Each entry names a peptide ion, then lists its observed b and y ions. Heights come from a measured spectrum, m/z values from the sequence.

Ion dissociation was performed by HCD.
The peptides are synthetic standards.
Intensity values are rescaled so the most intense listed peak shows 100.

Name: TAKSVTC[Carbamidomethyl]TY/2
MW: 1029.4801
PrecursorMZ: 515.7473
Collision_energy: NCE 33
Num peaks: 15
173.092 21 b2
182.081 100 y1
283.129 61 y2
294.671 7 b6++
301.187 7 b3
374.687 3 b7++
388.219 10 b4
443.159 6 y3
487.287 17 b5
544.207 1 y4
588.335 27 b6
748.366 21 b7
849.413 9 b8
858.403 18 y7
929.440 4 y8

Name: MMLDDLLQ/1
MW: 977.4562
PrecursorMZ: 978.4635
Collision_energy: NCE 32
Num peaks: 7
147.076 34 y1
260.160 37 y2
263.088 100 b2
376.172 36 b3
491.199 41 b4
606.226 76 b5
719.310 27 b6

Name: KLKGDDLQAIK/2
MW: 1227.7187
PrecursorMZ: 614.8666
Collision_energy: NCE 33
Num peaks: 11
147.113 100 y1
242.186 32 b2
260.197 17 y2
485.272 20 b9++
494.277 46 y9++
572.377 20 y5
657.357 23 b6
859.452 92 y8
969.536 51 b9
987.547 87 y9
1100.631 61 y10

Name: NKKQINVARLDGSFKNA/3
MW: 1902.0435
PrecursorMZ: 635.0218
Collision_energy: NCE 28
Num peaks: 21
204.098 55 y2
243.145 34 b2
332.193 13 y3
371.240 10 b3
479.261 3 y4
499.299 12 b4
526.820 4 b9++
539.786 4 y10++
566.293 3 y5
589.320 3 y11++
612.383 6 b5
640.875 23 b11++
646.341 12 y12++
669.386 4 b12++
702.883 14 y13++
712.902 24 b13++
766.913 45 y14++
786.436 97 b14++
825.494 4 b7
830.960 85 y15++
850.484 100 b15++

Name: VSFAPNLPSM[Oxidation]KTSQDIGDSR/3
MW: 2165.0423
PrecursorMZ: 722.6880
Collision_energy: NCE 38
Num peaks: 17
175.119 10 y1
187.108 16 b2
262.151 100 y2
334.176 15 b3
405.213 3 b4
434.199 15 y4
547.283 42 y5
662.310 14 y6
670.809 4 y12++
719.336 27 y13++
775.878 6 y14++
790.369 10 y7
877.401 26 y8
881.425 10 y16++
978.449 37 y9
1106.544 13 y10
1437.664 11 y13

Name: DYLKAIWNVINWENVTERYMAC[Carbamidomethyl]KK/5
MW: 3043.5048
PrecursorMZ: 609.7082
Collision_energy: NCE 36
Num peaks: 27
147.113 31 y1
275.208 10 y2
279.098 23 b2
392.182 7 b3
435.238 9 y3
445.742 2 b7++
478.744 7 y7++
502.764 7 b8++
506.276 10 y4
520.277 4 b4
543.265 10 y8++
552.298 8 b9++
572.273 9 y13+++
591.314 16 b5
593.789 52 y9++
610.287 53 y14+++
643.323 23 y10++
700.345 86 y11++
704.398 21 b6
764.866 100 y12++
857.906 29 y13++
890.477 7 b7
914.927 18 y14++
971.469 6 y15++
1004.520 11 b8
1103.588 5 b9
1186.571 3 y9

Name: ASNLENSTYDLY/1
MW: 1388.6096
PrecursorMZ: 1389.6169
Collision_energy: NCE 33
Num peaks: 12
182.081 4 y1
273.119 100 b3
295.165 12 y2
386.203 89 b4
515.246 90 b5
573.255 8 y4
629.289 48 b6
716.321 45 b7
761.335 6 y6
817.369 21 b8
980.432 9 b9
1095.459 15 b10

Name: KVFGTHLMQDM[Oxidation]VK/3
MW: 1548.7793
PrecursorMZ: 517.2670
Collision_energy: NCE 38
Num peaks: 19
147.113 100 y1
228.171 16 b2
246.181 34 y2
335.687 16 b6++
392.229 6 b7++
393.217 23 y3
508.244 15 y4
509.246 34 y8++
533.308 7 b5
559.770 7 y9++
579.292 7 b10++
588.281 6 y10++
636.302 22 y5
652.810 6 b11++
661.815 21 y11++
670.367 32 b6
767.343 57 y6
880.427 42 y7
1017.486 13 y8